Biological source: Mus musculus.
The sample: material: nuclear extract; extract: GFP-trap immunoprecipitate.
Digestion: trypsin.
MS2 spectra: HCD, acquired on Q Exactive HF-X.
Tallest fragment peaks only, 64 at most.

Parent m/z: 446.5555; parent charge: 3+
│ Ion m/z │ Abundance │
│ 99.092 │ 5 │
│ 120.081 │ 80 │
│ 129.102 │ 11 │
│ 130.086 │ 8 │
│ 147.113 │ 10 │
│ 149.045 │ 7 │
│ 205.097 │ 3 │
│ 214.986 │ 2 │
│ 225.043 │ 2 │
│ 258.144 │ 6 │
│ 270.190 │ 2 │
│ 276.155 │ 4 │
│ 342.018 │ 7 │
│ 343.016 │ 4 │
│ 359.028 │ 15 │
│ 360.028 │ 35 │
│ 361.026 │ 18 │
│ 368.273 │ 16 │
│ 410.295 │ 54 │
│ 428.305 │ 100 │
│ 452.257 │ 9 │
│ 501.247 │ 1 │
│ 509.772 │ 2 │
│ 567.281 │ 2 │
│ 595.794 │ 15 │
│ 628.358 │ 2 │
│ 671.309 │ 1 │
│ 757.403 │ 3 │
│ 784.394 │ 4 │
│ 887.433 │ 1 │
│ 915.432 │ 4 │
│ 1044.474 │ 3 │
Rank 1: FGDDVRQLMEK, probability 0.99
Modifications: none; Molecular formula: C57H92N16O19S; Calculated monoisotopic mass: 1336.6445 Da; Precursor error: +0.1 ppm; Backbone bonds with an ion: 6 of 10; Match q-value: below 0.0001; Protein match: Protein BEX2 (Bex2, Q9WTZ8); Organism: Mus musculus; Precursor neutral mass: 1336.645 Da; Residues the ladder does not order: V5-M9
Peak annotations: 120.081 F immonium, 129.102 y1-H2O, 130.086 y1-NH3, 147.113 y1, 205.097 b2, 258.144 y2-H2O, 276.155 y2, 452.257 y7²⁺, 509.772 y8²⁺, 567.281 y9²⁺, 595.794 y10²⁺